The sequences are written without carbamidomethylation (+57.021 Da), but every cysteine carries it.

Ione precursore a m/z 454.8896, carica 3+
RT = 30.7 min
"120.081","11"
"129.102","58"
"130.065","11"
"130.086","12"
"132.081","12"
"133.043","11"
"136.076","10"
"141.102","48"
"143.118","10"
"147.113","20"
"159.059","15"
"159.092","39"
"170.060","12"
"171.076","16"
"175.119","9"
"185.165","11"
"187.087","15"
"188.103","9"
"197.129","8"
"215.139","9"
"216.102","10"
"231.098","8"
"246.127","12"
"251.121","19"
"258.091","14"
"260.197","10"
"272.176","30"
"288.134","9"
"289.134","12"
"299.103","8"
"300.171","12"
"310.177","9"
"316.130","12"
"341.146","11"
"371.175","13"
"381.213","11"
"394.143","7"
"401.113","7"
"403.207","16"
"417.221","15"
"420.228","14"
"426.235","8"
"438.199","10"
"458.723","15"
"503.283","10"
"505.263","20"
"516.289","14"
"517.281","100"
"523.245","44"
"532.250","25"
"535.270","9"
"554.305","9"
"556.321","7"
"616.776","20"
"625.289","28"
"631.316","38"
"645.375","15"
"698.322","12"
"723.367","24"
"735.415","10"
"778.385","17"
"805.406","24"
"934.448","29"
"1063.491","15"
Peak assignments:
129.10 y1-H2O
130.09 y1-NH3
133.04 C(cam) immonium
147.11 y1
159.09 W immonium
258.09 int. PC
260.20 y2
272.18 a2
288.13 int. WE-CO
289.13 int. CK
300.17 b2
316.13 int. WE
371.18 int. PCL
403.21 y6++
420.23 y3
458.72 y7-H2O++
517.28 y4
523.25 y8-H2O++
532.25 y8++
616.78 y9-NH3++
625.29 y9++
645.38 y5
805.41 y6
934.45 y7
1063.49 y8
Peptide: LWEECKPCLK (confidence 99%)
Calculated mass: 1361.6472 Da; Bond coverage: 9 of 9; Protein: Clusterin (CLU, P10909); Observed mass: 1361.647 Da; Termini: one end was not made by the enzyme; Order taken from the database: none

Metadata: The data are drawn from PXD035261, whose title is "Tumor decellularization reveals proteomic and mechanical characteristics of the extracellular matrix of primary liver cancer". Biological source: Homo sapiens. Protein digestion was performed with trypsin. Instrument = Orbitrap Fusion Lumos; fragmentation = HCD.